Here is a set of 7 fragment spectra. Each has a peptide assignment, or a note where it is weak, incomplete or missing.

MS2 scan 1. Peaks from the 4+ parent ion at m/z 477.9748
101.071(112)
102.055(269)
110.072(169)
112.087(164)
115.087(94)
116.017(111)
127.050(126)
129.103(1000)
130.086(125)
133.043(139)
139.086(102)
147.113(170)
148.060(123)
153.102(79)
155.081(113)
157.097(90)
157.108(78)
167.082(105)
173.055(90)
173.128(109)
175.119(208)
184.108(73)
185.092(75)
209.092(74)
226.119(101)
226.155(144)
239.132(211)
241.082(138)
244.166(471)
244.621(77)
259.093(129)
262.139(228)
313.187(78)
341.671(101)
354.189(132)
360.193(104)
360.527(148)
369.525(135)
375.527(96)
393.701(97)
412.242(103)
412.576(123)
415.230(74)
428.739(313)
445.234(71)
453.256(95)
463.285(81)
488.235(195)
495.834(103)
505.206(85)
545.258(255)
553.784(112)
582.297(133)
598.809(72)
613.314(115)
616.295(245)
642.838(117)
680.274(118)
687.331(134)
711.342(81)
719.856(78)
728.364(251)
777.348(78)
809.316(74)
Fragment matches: -
Proposed peptides: no peptide assigned

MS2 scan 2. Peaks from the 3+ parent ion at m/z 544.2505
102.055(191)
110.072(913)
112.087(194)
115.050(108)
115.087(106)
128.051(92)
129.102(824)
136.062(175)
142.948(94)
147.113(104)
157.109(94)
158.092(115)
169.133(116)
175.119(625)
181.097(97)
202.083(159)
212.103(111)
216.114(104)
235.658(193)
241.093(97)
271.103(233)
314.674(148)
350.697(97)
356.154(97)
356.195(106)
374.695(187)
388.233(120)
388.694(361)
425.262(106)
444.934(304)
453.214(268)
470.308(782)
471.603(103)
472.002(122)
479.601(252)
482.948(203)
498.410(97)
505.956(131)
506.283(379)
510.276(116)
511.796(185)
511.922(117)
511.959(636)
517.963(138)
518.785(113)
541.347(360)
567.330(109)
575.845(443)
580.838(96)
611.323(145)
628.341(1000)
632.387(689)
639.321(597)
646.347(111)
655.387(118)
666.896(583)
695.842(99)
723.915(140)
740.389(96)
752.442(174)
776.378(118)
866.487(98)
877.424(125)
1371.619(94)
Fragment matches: -
Proposed peptides: unidentified

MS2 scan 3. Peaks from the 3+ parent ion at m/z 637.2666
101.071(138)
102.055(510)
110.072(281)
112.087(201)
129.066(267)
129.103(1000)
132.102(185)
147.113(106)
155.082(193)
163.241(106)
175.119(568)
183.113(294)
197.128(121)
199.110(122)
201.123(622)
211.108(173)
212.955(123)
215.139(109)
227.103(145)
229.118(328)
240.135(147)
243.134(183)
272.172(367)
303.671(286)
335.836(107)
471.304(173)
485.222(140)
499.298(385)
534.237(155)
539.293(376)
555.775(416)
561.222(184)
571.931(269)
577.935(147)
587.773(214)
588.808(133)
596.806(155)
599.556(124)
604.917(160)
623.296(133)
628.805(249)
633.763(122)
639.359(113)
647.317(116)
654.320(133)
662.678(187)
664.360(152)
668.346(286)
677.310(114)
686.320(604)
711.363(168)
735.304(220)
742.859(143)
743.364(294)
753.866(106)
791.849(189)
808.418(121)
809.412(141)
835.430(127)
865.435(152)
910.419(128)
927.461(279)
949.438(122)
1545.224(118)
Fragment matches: -
Proposed peptides: unassigned

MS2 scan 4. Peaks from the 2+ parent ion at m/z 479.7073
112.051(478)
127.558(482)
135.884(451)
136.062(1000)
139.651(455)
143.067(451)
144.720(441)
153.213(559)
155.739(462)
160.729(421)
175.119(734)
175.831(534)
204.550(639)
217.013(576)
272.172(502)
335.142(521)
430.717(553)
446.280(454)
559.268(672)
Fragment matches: -
Proposed peptides: no confident match

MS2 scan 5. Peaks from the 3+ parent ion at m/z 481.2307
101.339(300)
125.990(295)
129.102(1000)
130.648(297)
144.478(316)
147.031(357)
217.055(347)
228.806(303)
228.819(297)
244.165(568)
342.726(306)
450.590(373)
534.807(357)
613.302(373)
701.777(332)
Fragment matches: -
Proposed peptides: no peptide assigned

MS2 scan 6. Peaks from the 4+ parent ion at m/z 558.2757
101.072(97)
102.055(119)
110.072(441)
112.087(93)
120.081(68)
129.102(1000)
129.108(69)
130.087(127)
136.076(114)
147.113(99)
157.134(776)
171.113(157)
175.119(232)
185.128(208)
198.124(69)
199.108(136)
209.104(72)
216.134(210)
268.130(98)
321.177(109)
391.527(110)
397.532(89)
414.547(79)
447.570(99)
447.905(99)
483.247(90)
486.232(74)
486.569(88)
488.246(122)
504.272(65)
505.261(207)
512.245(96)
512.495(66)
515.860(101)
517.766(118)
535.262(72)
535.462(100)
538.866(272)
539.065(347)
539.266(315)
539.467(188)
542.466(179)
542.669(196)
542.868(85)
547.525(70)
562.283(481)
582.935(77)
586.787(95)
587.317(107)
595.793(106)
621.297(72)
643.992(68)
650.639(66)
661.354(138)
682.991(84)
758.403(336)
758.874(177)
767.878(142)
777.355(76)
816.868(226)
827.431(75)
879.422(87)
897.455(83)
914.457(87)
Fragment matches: -
Proposed peptides: none found

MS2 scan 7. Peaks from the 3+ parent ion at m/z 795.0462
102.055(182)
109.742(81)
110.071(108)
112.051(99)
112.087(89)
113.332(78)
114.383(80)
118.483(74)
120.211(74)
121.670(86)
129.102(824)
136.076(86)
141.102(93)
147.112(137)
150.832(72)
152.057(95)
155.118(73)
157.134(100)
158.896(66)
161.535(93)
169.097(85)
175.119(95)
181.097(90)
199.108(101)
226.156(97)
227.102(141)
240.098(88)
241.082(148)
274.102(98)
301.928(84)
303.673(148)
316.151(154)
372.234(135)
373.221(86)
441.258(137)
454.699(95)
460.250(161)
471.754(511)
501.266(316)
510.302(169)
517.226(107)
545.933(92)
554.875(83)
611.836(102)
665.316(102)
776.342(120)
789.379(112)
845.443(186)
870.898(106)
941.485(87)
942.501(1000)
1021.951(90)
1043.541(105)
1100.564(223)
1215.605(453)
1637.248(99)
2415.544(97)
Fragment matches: -
Proposed peptides: no reliable match

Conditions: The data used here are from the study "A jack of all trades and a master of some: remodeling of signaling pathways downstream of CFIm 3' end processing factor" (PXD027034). Source organism: Homo sapiens. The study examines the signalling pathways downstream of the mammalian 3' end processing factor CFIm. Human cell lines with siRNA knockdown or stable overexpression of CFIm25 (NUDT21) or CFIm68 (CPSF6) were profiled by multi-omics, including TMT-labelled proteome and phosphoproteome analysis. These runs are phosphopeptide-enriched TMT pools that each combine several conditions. Spectra were acquired on Q Exactive HF.